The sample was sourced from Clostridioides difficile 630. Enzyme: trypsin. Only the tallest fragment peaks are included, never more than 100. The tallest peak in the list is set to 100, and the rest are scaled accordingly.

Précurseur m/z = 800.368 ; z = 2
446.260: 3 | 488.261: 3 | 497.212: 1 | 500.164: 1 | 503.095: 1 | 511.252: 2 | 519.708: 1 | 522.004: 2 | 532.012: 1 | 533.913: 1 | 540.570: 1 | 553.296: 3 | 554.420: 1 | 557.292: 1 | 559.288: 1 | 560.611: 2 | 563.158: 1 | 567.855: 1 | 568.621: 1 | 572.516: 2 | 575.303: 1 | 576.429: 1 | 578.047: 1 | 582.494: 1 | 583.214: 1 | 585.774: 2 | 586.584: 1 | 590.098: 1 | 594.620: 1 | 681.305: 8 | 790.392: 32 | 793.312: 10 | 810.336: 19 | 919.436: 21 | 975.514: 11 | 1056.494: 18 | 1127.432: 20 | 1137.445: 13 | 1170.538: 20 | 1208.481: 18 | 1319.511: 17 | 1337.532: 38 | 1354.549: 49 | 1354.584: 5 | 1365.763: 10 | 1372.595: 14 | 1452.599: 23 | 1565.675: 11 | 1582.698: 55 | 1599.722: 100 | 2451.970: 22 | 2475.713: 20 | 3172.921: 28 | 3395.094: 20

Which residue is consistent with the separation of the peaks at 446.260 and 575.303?
The residue mass of glutamate (E) is 129.043, which matches the gap of 129.043.

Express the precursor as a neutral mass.
1598.721 Da, obtained as 2 × (m/z − 1.00728).

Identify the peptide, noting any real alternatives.
NLSDNHESQEAEVK
Match probability: 0.99

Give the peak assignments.
446.260 y4, 557.292 y5-H2O, 575.303 y5, 585.774 y10++, 790.392 y7, 793.312 b7-NH3, 810.336 b7, 919.436 y8, 1056.494 y9, 1137.445 b10-NH3, 1170.538 y10, 1208.481 b11-NH3, 1337.532 b12-NH3, 1354.549 b12, 1354.584 y12-H2O, 1372.595 y12, 1599.722 precursor

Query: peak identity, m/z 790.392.
That's y7 at m/z 790.392, in other words the last 7 residues (SQEAEVK), charge 1+.